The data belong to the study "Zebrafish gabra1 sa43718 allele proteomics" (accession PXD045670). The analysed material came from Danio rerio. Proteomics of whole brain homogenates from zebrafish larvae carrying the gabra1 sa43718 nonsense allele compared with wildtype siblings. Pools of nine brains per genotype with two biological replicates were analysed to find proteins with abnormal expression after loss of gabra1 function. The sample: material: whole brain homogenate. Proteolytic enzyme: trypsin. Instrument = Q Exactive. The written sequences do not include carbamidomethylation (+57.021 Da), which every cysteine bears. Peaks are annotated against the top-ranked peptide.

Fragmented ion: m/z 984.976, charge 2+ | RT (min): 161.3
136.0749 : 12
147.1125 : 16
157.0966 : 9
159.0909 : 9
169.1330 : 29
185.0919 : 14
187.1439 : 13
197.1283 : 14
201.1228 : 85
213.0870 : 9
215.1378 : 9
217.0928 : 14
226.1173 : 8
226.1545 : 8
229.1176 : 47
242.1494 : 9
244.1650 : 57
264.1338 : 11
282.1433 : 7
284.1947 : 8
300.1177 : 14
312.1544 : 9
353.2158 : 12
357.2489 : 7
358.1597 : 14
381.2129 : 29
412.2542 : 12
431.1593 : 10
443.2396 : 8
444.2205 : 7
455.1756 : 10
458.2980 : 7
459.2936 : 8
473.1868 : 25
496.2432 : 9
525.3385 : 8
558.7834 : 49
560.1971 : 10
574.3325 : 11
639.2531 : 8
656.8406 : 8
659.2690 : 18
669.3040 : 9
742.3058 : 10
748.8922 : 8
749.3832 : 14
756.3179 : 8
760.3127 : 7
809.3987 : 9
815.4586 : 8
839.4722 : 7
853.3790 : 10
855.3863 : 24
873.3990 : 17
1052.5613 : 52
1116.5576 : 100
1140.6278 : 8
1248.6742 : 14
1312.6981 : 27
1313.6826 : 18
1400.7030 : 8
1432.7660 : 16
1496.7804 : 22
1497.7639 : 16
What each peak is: y10 = 1116.56; a2 = 201.12; y2 = 244.17; y10-CH4SO = 1052.56; y10 2+ = 558.78; b2 = 229.12; int(PSPV) = 381.21; int(PV-CO) = 169.13; b4 = 473.19; int(PGM(ox)EEV) = 659.27; y1 = 147.11; y14-CH4SO = 1432.77; int(PS) = 185.09; int(PV) = 197.13; b3 = 358.16; y12-CH4SO = 1248.67; int(DPS) = 300.12; int(TL-CO) = 187.14; int(PSP-H2O) = 264.13; int(PGM(ox)E) = 431.16; b4-H2O = 455.18; int(PGM(ox)EE) = 560.20; int(TL) = 215.14; int(PS-CO) = 157.10; int(DP) = 213.09; y12 2+ = 656.84; y2-H2O = 226.15; y14 2+ = 748.89; int(PSP) = 282.14; y3 = 357.25; y4 = 458.30
Plausible peptides:
1. DLEDPSPVPGM(ox)EEVTLPK (99%)
Calculated monoisotopic mass: 1967.9398 Da
Bond coverage: 9 of 17
From protein: SWI/SNF complex subunit SMARCC1 isoform X1 (smarcc1a, F1Q9K1)
Organism: Danio rerio